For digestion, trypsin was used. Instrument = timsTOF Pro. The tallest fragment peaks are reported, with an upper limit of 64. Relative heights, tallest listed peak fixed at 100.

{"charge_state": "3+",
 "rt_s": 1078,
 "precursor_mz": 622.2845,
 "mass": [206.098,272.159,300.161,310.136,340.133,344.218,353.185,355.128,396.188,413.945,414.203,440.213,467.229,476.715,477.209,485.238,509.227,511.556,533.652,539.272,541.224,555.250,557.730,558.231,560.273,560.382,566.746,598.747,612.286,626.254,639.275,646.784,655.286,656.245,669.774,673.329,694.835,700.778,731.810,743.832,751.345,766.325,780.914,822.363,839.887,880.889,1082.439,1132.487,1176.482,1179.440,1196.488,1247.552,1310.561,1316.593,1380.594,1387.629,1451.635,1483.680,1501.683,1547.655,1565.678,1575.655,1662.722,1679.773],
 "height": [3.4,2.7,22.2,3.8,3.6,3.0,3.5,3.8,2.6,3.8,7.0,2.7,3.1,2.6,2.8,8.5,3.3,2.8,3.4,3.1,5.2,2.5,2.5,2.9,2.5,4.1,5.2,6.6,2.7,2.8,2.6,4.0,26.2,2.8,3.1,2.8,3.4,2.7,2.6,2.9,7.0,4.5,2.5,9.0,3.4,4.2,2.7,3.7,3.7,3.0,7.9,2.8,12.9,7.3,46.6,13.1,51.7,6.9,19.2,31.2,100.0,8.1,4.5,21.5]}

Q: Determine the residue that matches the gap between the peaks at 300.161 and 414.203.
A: Here the gap is 114.042, a match for asparagine (N) with its residue mass of 114.043.

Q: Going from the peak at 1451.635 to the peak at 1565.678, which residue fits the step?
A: The gap amounts to 114.043; the matching residue is asparagine (N) at residue mass 114.043.

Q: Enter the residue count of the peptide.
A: 16 residues in total.

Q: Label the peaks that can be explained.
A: 476.715: y7++, 541.224: y8++, 1196.488: y9, 598.747: y9++, 655.286: y10++, 1380.594: y11, 1451.635: y12, 1565.678: y13, 839.887: y14++, 300.161: b3, 414.203: b4, 485.238: b5, 509.227: y8-CH4SO++, 1132.487: y9-CH4SO, 1179.440: y9-NH3, 566.746: y9-CH4SO++, 646.784: y10-NH3++, 1501.683: y13-CH4SO, 1547.655: y13-H2O, 396.188: b4-H2O, 467.229: b5-H2O, 272.159: a3

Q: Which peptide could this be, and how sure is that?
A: DALNAALDEEM[+15.9949]ERDEK
Match probability: 0.99

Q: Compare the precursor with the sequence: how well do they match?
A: Calc. m/z 622.2792, error +8.6 ppm.

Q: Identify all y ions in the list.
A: y7, y8, y9, y10, y11, y12, y13 and y14.